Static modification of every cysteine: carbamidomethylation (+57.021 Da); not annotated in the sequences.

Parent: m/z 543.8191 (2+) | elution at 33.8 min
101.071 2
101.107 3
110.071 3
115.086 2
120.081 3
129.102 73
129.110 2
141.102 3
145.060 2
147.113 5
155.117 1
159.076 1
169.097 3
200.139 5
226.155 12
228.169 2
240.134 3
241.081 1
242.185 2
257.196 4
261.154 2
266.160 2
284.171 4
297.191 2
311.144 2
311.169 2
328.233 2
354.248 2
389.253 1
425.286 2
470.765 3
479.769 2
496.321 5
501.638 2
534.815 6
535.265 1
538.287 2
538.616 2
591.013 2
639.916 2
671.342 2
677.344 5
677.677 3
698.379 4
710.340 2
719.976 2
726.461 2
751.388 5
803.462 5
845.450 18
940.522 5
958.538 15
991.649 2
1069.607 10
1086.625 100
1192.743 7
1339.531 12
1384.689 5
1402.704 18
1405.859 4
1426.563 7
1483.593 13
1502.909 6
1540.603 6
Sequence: KLFSEVVHK
P(correct): 99%
Not ruled out: none found
PTMs: none; Formula: C51H83N13O13; Precursor mass error: +0.3 ppm; Matched intensity: 58%; Bond coverage: 5 of 8; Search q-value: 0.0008; Protein: Centromere-associated protein E (CENPE, Q02224); Observed mass: 1085.624 Da
Peak annotations: 101.107 a1; 110.071 imm. H; 120.081 imm. F; 129.102 y1-H2O; 147.113 y1; 242.185 b2; 266.160 y2-H2O; 284.171 y2; 389.253 b3; 470.765 b8++; 479.769 y8++; 534.815 parent-H2O++; 698.379 y6; 803.462 b7; 845.450 y7; 940.522 b8; 958.538 y8; 1086.625 parent

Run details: Organism of origin: Homo sapiens. There was no protease digestion in this experiment. The mass spectrometer was Orbitrap Fusion Lumos.